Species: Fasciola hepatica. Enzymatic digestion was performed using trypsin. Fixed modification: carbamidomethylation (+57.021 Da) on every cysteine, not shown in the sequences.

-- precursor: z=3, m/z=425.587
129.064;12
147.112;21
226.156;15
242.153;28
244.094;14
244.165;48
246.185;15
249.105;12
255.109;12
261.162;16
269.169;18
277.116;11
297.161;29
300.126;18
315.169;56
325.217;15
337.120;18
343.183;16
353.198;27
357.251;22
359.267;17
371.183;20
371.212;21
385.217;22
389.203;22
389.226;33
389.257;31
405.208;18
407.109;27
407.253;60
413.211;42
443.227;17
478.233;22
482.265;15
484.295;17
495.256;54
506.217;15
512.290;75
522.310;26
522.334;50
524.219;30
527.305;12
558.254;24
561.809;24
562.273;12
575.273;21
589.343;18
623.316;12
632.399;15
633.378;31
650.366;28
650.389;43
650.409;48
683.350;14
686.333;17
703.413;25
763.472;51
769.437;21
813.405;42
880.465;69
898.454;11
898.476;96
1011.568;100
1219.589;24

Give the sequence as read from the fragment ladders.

Precursor m/z = 425.587, charge = 3+, neutral mass = 1273.739 Da.

The y series is read from the C-terminus and starts from water plus a proton (19.018):
y1 147.112: +128.094 = K
y2 246.185: +99.073 = V
y3 359.267: +113.082 = L/I
y4 522.334: +163.067 = Y
y5 650.389: +128.055 = Q
y6 763.472: +113.083 = L/I
Gap from the last y ion to MH+: 511.27 = a gap that this step does not resolve

b series, N-terminal end first, starting from the mass of a proton (1.007):
b? 300.126: +299.119 = a gap that this step does not resolve
b? 413.211: +113.085 = L/I
b? 512.290: +99.079 = V

Combined: [299.119]LVLQYLVK. These steps give only the mass of each gap. L is written for L/I.

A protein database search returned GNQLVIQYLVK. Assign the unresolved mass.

299.119 Da is GNQ, whose residues add up to 299.123.
The whole peptide comes to 1273.739 Da, against 1273.739 measured.

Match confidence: 99%
Fragment matches: y1 = 147.11 | y2 = 246.19 | b3 = 300.13 | y3 = 359.27 | b4 = 413.21 | b5-NH3 = 495.26 | b5 = 512.29 | y4 = 522.33 | y5 = 650.39 | y6 = 763.47 | b8-H2O = 898.48 | b9-H2O = 1011.57